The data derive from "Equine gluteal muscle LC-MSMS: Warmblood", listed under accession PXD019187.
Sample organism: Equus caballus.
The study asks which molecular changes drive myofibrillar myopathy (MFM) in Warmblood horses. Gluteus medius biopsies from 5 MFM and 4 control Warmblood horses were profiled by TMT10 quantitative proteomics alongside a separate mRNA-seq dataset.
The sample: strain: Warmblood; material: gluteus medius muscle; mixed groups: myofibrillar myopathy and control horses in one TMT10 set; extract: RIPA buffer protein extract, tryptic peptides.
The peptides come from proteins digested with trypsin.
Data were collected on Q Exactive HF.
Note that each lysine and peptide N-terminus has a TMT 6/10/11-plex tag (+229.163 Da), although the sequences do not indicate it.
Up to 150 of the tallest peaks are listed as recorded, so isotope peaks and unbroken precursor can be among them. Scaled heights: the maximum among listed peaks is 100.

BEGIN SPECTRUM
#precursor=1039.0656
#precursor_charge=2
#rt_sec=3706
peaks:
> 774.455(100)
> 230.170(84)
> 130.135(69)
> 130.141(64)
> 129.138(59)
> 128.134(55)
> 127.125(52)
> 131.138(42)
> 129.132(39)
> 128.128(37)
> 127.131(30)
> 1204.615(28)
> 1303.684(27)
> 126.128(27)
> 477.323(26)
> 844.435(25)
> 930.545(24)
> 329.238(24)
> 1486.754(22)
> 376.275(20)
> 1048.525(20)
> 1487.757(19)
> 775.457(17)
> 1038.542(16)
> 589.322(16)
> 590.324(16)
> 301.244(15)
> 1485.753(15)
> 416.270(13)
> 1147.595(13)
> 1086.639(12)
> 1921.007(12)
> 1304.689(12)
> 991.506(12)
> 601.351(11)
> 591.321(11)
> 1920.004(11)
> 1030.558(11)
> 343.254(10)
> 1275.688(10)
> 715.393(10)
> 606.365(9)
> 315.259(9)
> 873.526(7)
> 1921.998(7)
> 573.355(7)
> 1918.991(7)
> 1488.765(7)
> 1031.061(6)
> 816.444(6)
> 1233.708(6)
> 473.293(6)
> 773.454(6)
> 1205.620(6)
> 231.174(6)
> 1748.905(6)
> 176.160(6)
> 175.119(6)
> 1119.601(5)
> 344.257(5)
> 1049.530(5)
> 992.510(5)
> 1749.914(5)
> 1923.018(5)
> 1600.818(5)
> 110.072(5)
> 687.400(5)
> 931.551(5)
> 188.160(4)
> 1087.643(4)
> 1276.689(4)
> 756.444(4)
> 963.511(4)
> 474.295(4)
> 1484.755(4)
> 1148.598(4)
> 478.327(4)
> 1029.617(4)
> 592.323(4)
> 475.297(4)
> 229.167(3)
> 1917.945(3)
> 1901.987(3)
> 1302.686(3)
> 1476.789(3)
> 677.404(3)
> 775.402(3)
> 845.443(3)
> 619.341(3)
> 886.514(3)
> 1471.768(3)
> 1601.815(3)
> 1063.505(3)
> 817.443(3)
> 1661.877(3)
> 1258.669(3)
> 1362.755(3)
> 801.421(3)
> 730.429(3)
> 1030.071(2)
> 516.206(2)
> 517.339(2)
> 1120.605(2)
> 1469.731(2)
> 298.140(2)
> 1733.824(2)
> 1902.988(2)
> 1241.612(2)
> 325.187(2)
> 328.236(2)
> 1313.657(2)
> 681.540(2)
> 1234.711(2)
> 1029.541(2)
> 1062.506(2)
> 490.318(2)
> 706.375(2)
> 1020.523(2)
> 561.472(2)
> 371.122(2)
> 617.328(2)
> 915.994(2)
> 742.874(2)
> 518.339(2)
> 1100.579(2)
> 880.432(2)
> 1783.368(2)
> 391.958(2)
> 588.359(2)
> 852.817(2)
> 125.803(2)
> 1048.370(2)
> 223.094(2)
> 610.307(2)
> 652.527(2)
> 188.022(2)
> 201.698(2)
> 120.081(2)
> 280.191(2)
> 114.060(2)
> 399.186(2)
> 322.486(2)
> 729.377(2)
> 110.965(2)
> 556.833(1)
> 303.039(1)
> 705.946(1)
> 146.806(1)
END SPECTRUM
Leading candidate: VSGQNEFGVGVPAETK
Reliability: confident
Other contenders: none close
Modifications: only the fixed ones; Elemental formula: C86[13C]8H151N21[15N]2O29; Matched intensity: 78%; Bonds covered: 15 of 15; Order taken from the database: none
Assignments:
376.275: y1
477.323: y2
606.365: y3
677.404: y4
774.455: y5
873.526: y6
930.545: y7
1029.617: y8
1086.639: y9
1233.708: y10
1362.755: y11
1476.789: y12
1661.877: y14
1748.905: y15
329.238: b1
416.270: b2
473.293: b3
601.351: b4
715.393: b5
844.435: b6
991.506: b7
1048.525: b8
1147.595: b9
1204.615: b10
1303.684: b11
1471.768: b13
1600.818: b14
588.359: y3-18
756.444: y5-18
301.244: a1
573.355: a4
687.400: a5
816.444: a6
963.511: a7
1020.523: a8
1119.601: a9
1275.688: a11
1030.071: parent-18^2
1030.558: parent-17^2
298.140: int. PAE
325.187: int. GVPA
399.186: int. PAET
120.081: imm F
230.170: tag ion
126.128: tag reporter
127.125: tag reporter
127.131: tag reporter
128.128: tag reporter
128.134: tag reporter
129.132: tag reporter
129.138: tag reporter
130.135: tag reporter
130.141: tag reporter
131.138: tag reporter
231.174: tag ion 13C
478.327: y2 13C
775.457: y5 13C
817.443: a6 13C
845.443: b6 13C
931.551: y7 13C
992.510: b7 13C
1031.061: parent-17^2 13C
1049.530: b8 13C
1087.643: y9 13C
1120.605: a9 13C
1148.598: b9 13C
1205.620: b10 13C
1234.711: y10 13C
1276.689: a11 13C
1304.689: b11 13C
1601.815: b14 13C
1749.914: y15 13C